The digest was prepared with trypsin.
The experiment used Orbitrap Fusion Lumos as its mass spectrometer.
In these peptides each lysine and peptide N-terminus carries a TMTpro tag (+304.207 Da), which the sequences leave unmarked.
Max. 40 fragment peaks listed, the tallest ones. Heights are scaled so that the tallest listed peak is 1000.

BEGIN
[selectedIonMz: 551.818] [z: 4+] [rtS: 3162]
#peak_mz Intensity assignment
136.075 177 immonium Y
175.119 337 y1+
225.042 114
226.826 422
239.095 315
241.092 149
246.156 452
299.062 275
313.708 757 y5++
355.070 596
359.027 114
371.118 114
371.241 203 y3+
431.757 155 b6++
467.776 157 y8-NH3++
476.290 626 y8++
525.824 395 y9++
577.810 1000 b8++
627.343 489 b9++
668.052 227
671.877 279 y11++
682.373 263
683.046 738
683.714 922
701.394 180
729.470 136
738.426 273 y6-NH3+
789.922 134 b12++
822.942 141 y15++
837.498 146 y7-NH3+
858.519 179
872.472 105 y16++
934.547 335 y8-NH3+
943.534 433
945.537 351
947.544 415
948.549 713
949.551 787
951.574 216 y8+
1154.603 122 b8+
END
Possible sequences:
1. RVGGSTYQ[Deamidated]VPVEVRPVR - very strong, 98%
Mods: deamidation on Q8; Elemental formula: C91[13C]7H163N27[15N]2O28; Calculated monoisotopic mass: 2203.2398 Da; Share of listed intensity explained: 43%; Bond coverage: 8 of 16; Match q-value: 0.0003